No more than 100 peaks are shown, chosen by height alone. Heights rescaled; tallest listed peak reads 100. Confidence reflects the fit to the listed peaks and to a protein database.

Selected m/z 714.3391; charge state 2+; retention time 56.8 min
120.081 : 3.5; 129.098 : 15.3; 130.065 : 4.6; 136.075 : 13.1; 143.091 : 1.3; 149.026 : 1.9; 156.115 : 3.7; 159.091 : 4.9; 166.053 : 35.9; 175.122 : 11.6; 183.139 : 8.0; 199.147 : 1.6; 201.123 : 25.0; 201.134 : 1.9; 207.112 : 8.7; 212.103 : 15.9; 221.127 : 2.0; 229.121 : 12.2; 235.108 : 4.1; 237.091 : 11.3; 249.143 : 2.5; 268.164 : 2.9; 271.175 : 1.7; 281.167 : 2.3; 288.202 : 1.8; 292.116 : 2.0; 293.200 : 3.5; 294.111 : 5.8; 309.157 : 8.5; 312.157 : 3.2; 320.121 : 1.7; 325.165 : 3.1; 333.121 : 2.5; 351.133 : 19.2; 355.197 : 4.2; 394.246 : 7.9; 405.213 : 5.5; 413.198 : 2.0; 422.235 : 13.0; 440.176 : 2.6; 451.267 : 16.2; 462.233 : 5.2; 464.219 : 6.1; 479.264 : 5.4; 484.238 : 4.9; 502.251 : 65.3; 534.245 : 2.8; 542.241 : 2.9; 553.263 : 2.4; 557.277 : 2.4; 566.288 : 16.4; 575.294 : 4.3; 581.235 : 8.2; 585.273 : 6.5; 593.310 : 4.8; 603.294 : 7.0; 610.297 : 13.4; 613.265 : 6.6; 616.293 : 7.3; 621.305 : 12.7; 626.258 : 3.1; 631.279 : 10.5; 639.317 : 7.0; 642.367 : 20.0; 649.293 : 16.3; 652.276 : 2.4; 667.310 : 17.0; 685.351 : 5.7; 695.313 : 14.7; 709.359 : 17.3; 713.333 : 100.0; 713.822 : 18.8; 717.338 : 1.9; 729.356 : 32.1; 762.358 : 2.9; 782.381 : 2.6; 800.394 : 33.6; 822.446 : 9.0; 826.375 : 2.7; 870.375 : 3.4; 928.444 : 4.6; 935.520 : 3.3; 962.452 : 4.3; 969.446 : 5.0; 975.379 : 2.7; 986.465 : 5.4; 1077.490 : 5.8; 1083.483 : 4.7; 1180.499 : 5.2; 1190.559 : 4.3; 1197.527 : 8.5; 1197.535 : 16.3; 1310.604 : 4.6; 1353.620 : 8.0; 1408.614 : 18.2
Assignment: IDTFGDLTTIGGAM[+15.9949] [0.99]
Elemental formula: C61H98N14O23S
Precursor error: -0.9 ppm
Matched intensity: 17%
Backbone bonds with an ion: 9 of 13
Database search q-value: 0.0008
Observed mass: 1426.664 Da
Cleavage: one end was not made by the enzyme
What each peak is:
y1	166.053
a2	201.123
y4	351.133
b6	649.293
b2	229.121
y2	237.091
b6-H2O	631.279
y5	464.219
y3	294.111
immonium F	120.081
b3-H2O	312.157
b7	762.358
b5	534.245
y4-H2O	333.121

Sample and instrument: Digestion protease: trypsin.